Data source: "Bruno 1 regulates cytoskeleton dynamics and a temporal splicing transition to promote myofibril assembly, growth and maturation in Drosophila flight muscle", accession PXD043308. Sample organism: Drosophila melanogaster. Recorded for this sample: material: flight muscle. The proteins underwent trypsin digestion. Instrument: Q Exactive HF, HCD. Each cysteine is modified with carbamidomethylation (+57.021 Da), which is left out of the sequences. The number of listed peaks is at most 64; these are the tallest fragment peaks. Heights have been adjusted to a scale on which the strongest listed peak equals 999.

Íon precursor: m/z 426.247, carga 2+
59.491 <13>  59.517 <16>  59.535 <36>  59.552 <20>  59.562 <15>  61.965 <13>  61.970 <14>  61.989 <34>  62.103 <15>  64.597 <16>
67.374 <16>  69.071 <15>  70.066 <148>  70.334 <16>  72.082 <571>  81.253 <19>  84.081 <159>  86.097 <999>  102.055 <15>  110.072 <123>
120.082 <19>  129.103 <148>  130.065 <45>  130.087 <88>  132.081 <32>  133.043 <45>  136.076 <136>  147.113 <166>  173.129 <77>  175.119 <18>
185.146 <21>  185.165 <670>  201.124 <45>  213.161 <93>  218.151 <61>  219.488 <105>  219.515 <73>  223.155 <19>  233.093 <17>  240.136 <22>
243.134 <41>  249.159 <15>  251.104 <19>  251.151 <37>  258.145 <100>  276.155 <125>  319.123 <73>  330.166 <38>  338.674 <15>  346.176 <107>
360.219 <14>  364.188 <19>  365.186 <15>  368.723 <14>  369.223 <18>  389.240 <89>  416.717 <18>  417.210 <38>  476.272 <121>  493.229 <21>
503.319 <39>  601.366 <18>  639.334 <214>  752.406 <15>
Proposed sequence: VIYSLEK - weak / LVYSIEK - weak
Marked peaks under the best match: 147.113 y1 +K; 276.155 y2 +E; 389.240 y3 +L; 476.272 y4 +S; 639.334 y5 +Y; 213.161 b2 +VI; 129.103 y1-H2O; 130.087 y1-NH3; 258.145 y2-H2O; 185.165 a2; 173.129 int SL-CO; 201.124 int SL; 233.093 int YS-H2O; 243.134 int LE; 251.104 int YS; 330.166 int SLE; 346.176 int IYS-H2O; 364.188 int IYS; 493.229 int YSLE; 72.082 Imm-V; 84.081 Imm-K-NH3; 86.097 Imm-L/I; 102.055 Imm-E; 136.076 Imm-Y